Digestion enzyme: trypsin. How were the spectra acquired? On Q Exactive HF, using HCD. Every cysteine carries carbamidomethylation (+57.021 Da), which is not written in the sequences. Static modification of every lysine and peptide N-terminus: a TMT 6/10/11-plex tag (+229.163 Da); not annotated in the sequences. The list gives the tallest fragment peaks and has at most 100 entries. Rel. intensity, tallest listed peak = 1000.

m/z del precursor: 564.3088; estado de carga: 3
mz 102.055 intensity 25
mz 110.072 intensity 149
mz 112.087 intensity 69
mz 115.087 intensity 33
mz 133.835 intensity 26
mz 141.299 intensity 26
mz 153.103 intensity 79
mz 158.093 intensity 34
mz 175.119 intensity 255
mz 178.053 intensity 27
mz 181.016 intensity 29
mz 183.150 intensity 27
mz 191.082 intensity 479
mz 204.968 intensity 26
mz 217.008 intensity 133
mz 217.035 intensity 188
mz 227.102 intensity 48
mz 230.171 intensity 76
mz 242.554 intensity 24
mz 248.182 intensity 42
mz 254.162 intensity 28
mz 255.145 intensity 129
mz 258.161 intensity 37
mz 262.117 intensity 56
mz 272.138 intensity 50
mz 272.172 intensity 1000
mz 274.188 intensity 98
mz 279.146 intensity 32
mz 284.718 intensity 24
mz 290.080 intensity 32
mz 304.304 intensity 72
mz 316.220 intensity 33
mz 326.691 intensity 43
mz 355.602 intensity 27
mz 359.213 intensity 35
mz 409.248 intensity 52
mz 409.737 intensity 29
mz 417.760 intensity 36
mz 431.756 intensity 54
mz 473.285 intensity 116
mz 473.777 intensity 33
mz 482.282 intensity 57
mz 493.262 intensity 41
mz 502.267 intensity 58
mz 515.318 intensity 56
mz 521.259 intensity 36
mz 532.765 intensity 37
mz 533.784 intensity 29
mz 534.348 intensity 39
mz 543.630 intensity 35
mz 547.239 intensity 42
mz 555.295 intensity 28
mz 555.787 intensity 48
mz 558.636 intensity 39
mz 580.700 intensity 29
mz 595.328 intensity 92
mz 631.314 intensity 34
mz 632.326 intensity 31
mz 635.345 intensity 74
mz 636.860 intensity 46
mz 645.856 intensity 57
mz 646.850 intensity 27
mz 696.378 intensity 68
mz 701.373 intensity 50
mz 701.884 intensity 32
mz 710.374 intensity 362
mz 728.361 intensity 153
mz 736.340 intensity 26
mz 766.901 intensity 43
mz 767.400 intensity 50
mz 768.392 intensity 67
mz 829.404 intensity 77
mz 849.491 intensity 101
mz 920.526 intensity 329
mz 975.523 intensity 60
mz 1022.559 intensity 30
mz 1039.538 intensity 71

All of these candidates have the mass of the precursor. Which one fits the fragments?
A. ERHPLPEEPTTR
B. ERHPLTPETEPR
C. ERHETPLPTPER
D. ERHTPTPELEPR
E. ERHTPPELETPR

Final answer: B, ERHPLTPETEPR. Count the b and y ions that match: 8 for A, 16 for B, 9 for C, 9 for D and 10 for E.

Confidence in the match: 99%
Marked peaks: 175.119 -> y1, 272.172 -> y2, 502.267 -> y4, 631.314 -> y5, 728.361 -> y6, 829.404 -> y7, 1039.538 -> y9, 359.213 -> b1, 515.318 -> b2, 258.161 -> b2²⁺, 326.691 -> b3²⁺, 431.756 -> b5²⁺, 482.282 -> b6²⁺, 595.328 -> b8²⁺, 645.856 -> b9²⁺, 710.374 -> b10²⁺, 158.093 -> y1-NH3, 254.162 -> y2-H2O, 255.145 -> y2-NH3, 635.345 -> b3-NH3, 473.285 -> b6-H2O²⁺, 473.777 -> b6-NH3²⁺, 636.860 -> b9-H2O²⁺, 701.373 -> b10-H2O²⁺, 558.636 -> prec-NH3³⁺, 227.102 -> internal PE, 409.248 -> internal PLTP, 102.055 -> imm E, 110.072 -> imm H, 112.087 -> imm R-NH3, 230.171 -> cleaved tag